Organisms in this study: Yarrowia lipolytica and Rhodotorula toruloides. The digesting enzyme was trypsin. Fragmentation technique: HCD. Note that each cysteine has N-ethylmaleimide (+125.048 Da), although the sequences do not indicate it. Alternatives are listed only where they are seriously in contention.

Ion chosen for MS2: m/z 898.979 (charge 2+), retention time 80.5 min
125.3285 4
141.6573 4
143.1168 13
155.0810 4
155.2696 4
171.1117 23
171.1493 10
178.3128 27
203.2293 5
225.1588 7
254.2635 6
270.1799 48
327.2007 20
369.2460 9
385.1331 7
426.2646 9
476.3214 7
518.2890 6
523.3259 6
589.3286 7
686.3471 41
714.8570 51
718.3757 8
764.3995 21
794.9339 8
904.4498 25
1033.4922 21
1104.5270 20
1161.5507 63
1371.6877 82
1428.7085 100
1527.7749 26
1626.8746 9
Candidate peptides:
  AVVVGPIGAEWEAEITR - 99%
Mods: none; Molecular formula: C81H129N21O25; Calculated monoisotopic mass: 1795.9468 Da; Explained intensity: 83%; Backbone bonds with an ion: 12 of 16; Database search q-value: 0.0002; Observed mass: 1795.943 Da; Order not shown by the fragments: A1-V2, E14-R17
Annotated peaks:
143.1168,a2
155.0810,int GP
171.1117,b2
270.1799,b3
369.2460,b4
426.2646,b5
518.2890,y4
523.3259,b6
589.3286,y5
686.3471,y12^2+
714.8570,y13^2+
718.3757,y6
764.3995,y14^2+
904.4498,y7
1033.4922,y8
1104.5270,y9
1161.5507,y10
1371.6877,y12
1428.7085,y13
1527.7749,y14